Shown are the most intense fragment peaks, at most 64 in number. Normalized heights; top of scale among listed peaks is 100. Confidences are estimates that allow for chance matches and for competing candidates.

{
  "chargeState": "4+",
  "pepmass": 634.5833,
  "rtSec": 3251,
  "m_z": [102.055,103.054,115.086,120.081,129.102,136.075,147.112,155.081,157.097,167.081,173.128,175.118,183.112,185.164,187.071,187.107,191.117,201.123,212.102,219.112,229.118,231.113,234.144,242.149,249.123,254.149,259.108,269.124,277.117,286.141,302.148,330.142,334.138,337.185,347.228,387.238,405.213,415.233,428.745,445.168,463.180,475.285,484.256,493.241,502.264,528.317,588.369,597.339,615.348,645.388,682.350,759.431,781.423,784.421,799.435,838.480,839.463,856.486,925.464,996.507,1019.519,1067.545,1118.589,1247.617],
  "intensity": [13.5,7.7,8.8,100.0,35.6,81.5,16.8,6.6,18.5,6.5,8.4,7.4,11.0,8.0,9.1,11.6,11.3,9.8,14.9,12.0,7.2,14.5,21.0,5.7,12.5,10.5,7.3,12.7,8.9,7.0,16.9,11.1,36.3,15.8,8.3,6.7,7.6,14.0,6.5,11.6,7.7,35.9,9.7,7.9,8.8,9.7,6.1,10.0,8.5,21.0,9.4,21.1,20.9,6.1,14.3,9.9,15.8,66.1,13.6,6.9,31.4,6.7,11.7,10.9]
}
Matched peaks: 147.112 -> y1 +K, 234.144 -> y2 +S, 347.228 -> y3 +L, 475.285 -> y5 +GA, 588.369 -> y6 +L, 645.388 -> y7 +G, 759.431 -> y8 +N, 856.486 -> y9 +P, 428.745 -> y9++, 415.233 -> b4, 528.317 -> b5 +L, 615.348 -> b6 +S, 799.435 -> b8 +PS, 1019.519 -> b10 +YG, 1118.589 -> b11 +V, 1247.617 -> b12 +E, 129.102 -> y1-H2O, 201.123 -> y4-NH3++, 838.480 -> y9-H2O, 839.463 -> y9-NH3, 597.339 -> b6-H2O, 781.423 -> b8-H2O, 387.238 -> a4, 155.081 -> PG internal, 157.097 -> GV internal, 187.071 -> AD internal, 191.117 -> FA-CO internal, 212.102 -> PN internal, 219.112 -> FA internal, 229.118 -> VE internal, 242.149 -> LGA internal, 249.123 -> EF-CO internal, 259.108 -> EF-H2O internal, 269.124 -> PNG internal, 277.117 -> EF internal, 286.141 -> GVE internal, 302.148 -> PGF internal, 334.138 -> FAD internal, 405.213 -> GFLS internal, 463.180 -> EFAD internal, 502.264 -> PGFLS internal, 102.055 -> Imm-E, 120.081 -> Imm-F, 136.075 -> Imm-Y
Plausible peptides: {"LPGFLSPSYGVEFADVPNGLGALSK": "99%"}
Mods: none
Formula: C118H179N27O35
Theoretical neutral mass: 2534.3057 Da
Cleavages seen: 15 of 24
Protein: Chlorophyll a-chlorophyll c2-peridinin-protein (acpPC, A0A2U8YM03)
Position in protein: 206-230
Order not shown by the fragments: L1-F4, P7-S8, Y9-G10, F13-V16, G21-A22

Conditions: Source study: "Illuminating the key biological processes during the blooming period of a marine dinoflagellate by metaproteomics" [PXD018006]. The analysed material came from Prorocentrum donghaiense. The sample: material: cells (field phytoplankton); setting: coastal sea, dinoflagellate bloom area; extract: tryptic peptides, high-pH reversed-phase fraction. Digestion was done with trypsin. MS instrument: Q Exactive HF | fragmentation: HCD.